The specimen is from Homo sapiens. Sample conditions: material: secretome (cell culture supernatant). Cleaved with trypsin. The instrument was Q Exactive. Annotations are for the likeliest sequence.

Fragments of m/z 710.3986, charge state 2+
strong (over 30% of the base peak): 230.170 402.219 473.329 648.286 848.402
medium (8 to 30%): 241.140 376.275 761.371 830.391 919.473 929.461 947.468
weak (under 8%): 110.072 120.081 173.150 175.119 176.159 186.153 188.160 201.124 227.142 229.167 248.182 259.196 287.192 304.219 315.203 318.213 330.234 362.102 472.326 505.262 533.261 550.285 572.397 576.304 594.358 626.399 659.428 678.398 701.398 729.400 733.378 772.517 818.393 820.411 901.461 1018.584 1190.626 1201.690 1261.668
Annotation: y1 +K[+229.1629] (376.28) | y2 +P (473.33) | y3 +V (572.40) | y4 +S (659.43) | y5 +I (772.52) | y7 +MD (1018.58) | b1 +[+229.1629]-G (287.19) | b2 +D (402.22) | b3 +M (533.26) | b4 +D (648.29) | b5 +I (761.37) | b6 +S (848.40) | b7 +V (947.47) | b6-H2O (830.39) | b7-H2O (929.46) | a1 (259.20) | a3 (505.26) | a5 (733.38) | a6 (820.41) | a7 (919.47) | precursor-H2O²⁺ (701.40) | internal IS (201.12) | internal DMD (362.10) | tag ion (230.17)
Call: [+229.1629]-GDMDISVPK[+229.1629] - 99%
PTMs: a TMT 6/10/11-plex tag on the N-terminus and a TMT 6/10/11-plex tag on K9
Monoisotopic mass: 1418.7845 Da
Matched intensity: 82%
Bond coverage: 8 of 8
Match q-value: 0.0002
Species: Homo sapiens
Measured neutral mass: 1418.783 Da
Residues the ladder does not order: none